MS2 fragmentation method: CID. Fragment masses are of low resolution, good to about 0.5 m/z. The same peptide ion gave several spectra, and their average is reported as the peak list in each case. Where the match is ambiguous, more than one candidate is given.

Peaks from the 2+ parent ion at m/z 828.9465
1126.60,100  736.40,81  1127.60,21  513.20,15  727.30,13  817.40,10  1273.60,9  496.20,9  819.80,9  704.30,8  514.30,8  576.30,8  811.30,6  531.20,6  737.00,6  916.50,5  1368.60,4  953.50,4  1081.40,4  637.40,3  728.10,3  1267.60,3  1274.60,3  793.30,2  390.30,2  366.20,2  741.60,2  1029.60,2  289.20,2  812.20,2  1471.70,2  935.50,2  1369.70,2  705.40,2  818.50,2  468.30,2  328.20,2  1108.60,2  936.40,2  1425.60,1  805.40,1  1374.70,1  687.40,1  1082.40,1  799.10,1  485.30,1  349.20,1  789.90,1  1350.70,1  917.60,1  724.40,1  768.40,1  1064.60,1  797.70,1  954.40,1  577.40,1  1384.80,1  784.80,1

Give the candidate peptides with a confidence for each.
ANPTFPIVLQWTGGR (very strong, 99%)

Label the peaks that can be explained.
1126.60 y10, 736.40 y13 2+, 1127.60 y10 isotope, 513.20 b5-H2O, 727.30 y13-H2O 2+, 817.40 y7, 1273.60 y11, 819.80 precursor-H2O 2+, 704.30 y6, 576.30 y5, 531.20 b5, 916.50 y8, 1368.60 b12, 953.50 b9, 637.40 y11 2+, 1267.60 b11, 1274.60 y11 isotope, 793.30 y14 2+, 390.30 y4, 366.20 b4-H2O, 1029.60 y9, 289.20 y3, 1369.70 b12 isotope, 705.40 y6 isotope, 818.50 y7 isotope, 917.60 y8 isotope, 954.40 b9 isotope, 577.40 y5 isotope

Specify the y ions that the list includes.
y3, y4, y5, y6, y7, y8, y9, y10, y11, y13 and y14.

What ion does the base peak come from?
m/z: 1126.60 | Ion: y10 | Description: the last 10 residues (PIVLQWTGGR), charge 1+